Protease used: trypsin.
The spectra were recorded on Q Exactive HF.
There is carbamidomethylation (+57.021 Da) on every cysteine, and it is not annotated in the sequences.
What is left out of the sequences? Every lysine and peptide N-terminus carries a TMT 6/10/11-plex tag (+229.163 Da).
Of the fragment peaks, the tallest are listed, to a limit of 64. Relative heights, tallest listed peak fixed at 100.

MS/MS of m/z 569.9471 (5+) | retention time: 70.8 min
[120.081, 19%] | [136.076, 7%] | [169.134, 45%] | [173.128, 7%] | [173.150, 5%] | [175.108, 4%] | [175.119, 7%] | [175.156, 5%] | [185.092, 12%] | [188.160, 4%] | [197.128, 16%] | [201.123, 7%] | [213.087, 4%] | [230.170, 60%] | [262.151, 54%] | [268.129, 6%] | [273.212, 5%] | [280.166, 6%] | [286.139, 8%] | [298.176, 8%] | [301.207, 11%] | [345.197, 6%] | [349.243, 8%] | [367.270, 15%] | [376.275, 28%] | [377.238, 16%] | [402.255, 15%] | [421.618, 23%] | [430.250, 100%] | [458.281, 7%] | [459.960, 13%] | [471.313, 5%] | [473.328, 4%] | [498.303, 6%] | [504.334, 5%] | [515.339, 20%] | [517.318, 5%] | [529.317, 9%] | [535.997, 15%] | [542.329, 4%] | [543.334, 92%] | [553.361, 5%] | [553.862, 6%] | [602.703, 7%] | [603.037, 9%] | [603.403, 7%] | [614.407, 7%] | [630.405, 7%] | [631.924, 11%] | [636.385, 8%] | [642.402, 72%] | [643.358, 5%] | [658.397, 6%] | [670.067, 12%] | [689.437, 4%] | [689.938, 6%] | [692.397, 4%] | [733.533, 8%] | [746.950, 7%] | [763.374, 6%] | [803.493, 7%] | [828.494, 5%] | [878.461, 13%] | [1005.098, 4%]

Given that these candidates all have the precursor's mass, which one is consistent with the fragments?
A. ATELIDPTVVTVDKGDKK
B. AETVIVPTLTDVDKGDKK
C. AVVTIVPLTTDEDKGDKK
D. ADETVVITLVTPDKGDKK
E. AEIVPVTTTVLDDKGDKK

E; AEIVPVTTTVLDDKGDKK. Tally of matched b and y ions: 9 for A, 11 for B, 8 for C, 9 for D and 18 for E.

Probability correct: 0.99
Marked peaks:
m/z 169.134: int VP-CO
m/z 173.128: int VT-CO
m/z 197.128: int VP
m/z 201.123: int VT
m/z 230.170: cleaved tag
m/z 273.212: a1
m/z 280.166: int PVT-H2O
m/z 298.176: int PVT
m/z 301.207: b1
m/z 367.270: y2++
m/z 376.275: y1
m/z 402.255: a2
m/z 421.618: y5+++
m/z 430.250: b2
m/z 459.960: y6+++
m/z 498.303: y7+++
m/z 515.339: a3
m/z 535.997: y8+++
m/z 543.334: b3
m/z 602.703: y10+++
m/z 603.037: y10+++ isotope
m/z 614.407: a4
m/z 631.924: y5++
m/z 636.385: y11+++
m/z 642.402: b4
m/z 670.067: y12+++
m/z 689.437: y6++
m/z 689.938: y6++ isotope
m/z 733.533: y2
m/z 746.950: y7++
m/z 803.493: y8++